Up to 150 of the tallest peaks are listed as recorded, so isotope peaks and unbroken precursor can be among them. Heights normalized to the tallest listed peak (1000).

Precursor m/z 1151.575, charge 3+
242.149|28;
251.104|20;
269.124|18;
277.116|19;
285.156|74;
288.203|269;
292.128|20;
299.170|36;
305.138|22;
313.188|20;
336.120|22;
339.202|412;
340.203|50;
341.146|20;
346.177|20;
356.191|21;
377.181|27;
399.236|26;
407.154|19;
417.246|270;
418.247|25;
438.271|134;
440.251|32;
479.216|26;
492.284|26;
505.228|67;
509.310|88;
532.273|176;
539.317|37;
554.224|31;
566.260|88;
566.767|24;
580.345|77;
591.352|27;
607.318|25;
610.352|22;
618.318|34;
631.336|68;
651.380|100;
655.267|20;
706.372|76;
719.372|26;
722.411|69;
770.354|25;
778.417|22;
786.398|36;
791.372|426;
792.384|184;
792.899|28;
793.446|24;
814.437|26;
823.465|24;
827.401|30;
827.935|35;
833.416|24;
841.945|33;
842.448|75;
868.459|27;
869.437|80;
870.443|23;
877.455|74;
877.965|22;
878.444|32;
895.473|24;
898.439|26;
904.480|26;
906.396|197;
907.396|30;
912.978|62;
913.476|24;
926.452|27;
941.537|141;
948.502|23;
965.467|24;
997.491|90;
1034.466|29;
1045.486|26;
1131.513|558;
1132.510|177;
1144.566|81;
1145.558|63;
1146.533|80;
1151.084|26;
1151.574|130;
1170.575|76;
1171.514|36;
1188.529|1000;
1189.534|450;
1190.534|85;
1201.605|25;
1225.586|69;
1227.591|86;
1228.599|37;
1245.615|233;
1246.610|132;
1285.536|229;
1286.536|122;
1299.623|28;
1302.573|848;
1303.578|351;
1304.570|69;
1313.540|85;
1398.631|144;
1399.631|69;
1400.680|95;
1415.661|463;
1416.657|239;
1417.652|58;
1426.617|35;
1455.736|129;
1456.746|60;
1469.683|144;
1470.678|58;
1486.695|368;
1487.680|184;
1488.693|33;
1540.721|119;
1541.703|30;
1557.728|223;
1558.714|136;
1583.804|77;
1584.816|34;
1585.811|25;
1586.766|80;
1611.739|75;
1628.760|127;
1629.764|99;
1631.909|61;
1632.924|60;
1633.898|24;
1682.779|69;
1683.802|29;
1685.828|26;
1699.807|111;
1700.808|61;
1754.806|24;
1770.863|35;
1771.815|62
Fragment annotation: 288.20 [y2]; 417.25 [y3]; 532.27 [y4]; 631.34 [y5]; 791.37 [y6]; 906.40 [y7]; 1034.47 [y8]; 1131.51 [y9]; 566.26 [y9++]; 1188.53 [y10]; 1302.57 [y11]; 1415.66 [y12]; 1486.70 [y13]; 1557.73 [y14]; 1628.76 [y15]; 1699.81 [y16]; 1770.86 [y17]; 591.35 [b5]; 706.37 [b6]; 869.44 [b7]; 926.45 [b8]; 997.49 [b9]; 1144.57 [b10]; 1245.62 [b11]; 1455.74 [b13]; 1583.80 [b14]; 841.95 [b15++]; 877.46 [b16++]; 912.98 [b17++]; 948.50 [b18++]; 399.24 [y3-H2O]; 1171.51 [y10-NH3]; 1285.54 [y11-NH3]; 1398.63 [y12-NH3]; 1469.68 [y13-NH3]; 1540.72 [y14-NH3]; 770.35 [y14-H2O++]; 1611.74 [y15-NH3]; 1682.78 [y16-NH3]; 1227.59 [b11-H2O]; 719.37 [b13-H2O++]; 833.42 [b15-NH3++]; 868.46 [b16-H2O++]; 904.48 [b17-NH3++]; 1201.61 [b24-NH3++]; 1151.57 [parent+++]; 242.15 [int(IQ)]; 251.10 [int(SY)]; 269.12 [int(NGP)]; 285.16 [int(LNG)]; 292.13 [int(YGA)]; 299.17 [int(QVA)]; 313.19 [int(VAAA)]; 336.12 [int(DYG)]; 339.20 [int(PIQ)]; 341.15 [int(PQD)]; 346.18 [int(FTP)]; 356.19 [int(ALNG)]; 377.18 [int(GAFT)]; 407.15 [int(DYGA)]; 438.27 [int(PIQV)]; 440.25 [int(TPIQ)]; 479.22 [int(SYLD)]; 492.28 [int(KSYL)]; 509.31 [int(PIQVA)]; 580.35 [int(PIQVAA)]; 340.20 [int(PIQ) 13C]; 418.25 [y3 13C]; 870.44 [b7 13C]; 907.40 [y7 13C]; 913.48 [b17++ 13C]; 1132.51 [y9 13C]; 1189.53 [y10 13C]; 1190.53 [y10 13C2]; 1228.60 [b11-H2O 13C]; 1246.61 [b11 13C]; 1286.54 [y11-NH3 13C]; 1303.58 [y11 13C]; 1304.57 [y11 13C2]; 1399.63 [y12-NH3 13C]; 1416.66 [y12 13C]; 1417.65 [y12 13C2]; 1456.75 [b13 13C]; 1470.68 [y13-NH3 13C]; 1584.82 [b14 13C]; 1585.81 [b14 13C2]; 1629.76 [y15 13C]; 1700.81 [y16 13C]
Best hit: VKSYLDYGAFTPIQVAAAAALNGPQDC[Carbamidomethyl]VDEIR
Probability correct: 99%
Next best: none
Theoretical neutral mass: 3451.7082 Da | Cleavages seen: 25 of 31

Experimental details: The sample is from Hyphomicrobium sp. MC8b. The protease here was trypsin. MS used: Q Exactive HF.